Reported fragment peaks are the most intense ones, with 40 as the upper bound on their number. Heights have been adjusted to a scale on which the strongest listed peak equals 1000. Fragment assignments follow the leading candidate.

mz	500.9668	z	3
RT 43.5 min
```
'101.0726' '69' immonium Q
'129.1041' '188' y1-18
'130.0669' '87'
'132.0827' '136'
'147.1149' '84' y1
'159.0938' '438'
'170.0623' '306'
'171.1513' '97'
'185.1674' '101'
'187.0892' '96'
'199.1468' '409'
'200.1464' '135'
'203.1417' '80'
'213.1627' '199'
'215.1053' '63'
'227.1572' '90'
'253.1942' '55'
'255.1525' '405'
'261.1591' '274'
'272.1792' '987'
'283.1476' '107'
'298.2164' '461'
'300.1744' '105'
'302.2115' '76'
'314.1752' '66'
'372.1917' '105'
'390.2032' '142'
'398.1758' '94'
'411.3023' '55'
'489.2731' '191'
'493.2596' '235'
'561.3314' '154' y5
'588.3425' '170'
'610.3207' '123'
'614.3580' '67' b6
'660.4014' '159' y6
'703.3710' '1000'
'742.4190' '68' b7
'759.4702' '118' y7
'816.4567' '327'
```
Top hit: VKGESIQVVAETIK (strong)
Modifications: none | Elemental formula: C66H117N17O22 | Theoretical neutral mass: 1499.8559 Da | Precursor mass error: +15.1 ppm | Explained intensity: 11% | Backbone bonds with an ion: 5 of 13 | Order not shown by the fragments: V1-I6, A10-I13
Likely interfering peptide: WIDVVENK (2+, m/z 501.77): 261.1591 -> y2 | 300.1744 -> b2 | 390.2032 -> y3 | 489.2731 -> y4 | 588.3425 -> y5 | 703.3710 -> y6 | 816.4567 -> y7

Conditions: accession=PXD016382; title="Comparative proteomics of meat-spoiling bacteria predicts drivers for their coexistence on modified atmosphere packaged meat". Recorded for this sample: material: bacterial cells; medium: meat simulation medium; time: exponential growth phase. Digestion enzyme: trypsin. Mass spectrometer: Q Exactive HF-X. Fragmentation method: HCD.